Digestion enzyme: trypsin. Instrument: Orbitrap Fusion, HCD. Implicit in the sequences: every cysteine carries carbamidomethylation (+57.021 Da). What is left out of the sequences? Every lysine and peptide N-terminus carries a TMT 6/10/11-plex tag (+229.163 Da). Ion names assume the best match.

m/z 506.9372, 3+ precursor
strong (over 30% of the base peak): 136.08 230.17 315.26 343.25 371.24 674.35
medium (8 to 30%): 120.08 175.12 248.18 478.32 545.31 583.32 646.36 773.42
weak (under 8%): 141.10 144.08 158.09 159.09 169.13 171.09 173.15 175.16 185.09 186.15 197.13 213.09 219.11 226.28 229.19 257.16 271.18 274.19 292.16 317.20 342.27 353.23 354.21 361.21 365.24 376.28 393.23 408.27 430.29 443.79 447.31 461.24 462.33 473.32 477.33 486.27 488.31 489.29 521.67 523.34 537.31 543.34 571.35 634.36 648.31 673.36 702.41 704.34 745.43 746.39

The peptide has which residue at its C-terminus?
Residue: arginine (R).

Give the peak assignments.
y(1) +R at 175.12, y(2) +V at 274.19, y(3) +P at 371.24, y(4) +D at 486.27, y(5) +P at 583.32, y(5) 2+ at 292.16, y(6) +Y at 746.39, b(1) +S at 317.20, b(2) +L at 430.29, b(3) +D at 545.31, b(4) +E at 674.35, b(5) +V at 773.42, y(1)-NH3 at 158.09, y(2)-NH3 at 257.16, y(3)-H2O at 353.23, y(3)-NH3 at 354.21, a(4) at 646.36, a(5) at 745.43, internal PV-CO at 169.13, internal PD-CO at 185.09, internal PV at 197.13, internal PD at 213.09, imm(Y) at 136.08, intact tag at 230.17

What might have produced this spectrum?
SLDEVYPDPVR (confidence 99%)